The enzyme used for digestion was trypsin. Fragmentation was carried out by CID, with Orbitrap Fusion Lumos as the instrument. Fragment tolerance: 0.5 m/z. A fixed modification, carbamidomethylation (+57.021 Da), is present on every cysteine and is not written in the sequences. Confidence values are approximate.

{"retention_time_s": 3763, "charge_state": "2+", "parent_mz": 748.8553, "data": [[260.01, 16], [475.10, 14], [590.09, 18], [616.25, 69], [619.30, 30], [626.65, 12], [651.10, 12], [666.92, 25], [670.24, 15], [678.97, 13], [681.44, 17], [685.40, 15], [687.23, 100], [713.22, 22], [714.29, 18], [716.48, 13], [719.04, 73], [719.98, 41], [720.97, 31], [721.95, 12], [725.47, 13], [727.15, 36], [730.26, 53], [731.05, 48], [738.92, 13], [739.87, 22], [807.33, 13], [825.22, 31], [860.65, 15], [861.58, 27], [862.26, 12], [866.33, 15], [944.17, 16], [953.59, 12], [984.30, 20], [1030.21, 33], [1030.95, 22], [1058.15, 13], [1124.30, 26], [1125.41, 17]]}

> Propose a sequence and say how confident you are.
GMAIGNSLYDAEGAK
Chance of being right: 99%

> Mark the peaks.
y5 = 475.10; y6 = 590.09; y8 = 866.33; y11 = 1124.30; y12^2 = 619.30; b3 = 260.01; precursor-H2O^2 = 739.87; y11 13C = 1125.41

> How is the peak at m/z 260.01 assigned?
The signal at m/z 260.01 is annotated b3: the first 3 residues (GMA), charge 1+.

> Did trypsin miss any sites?
No, none.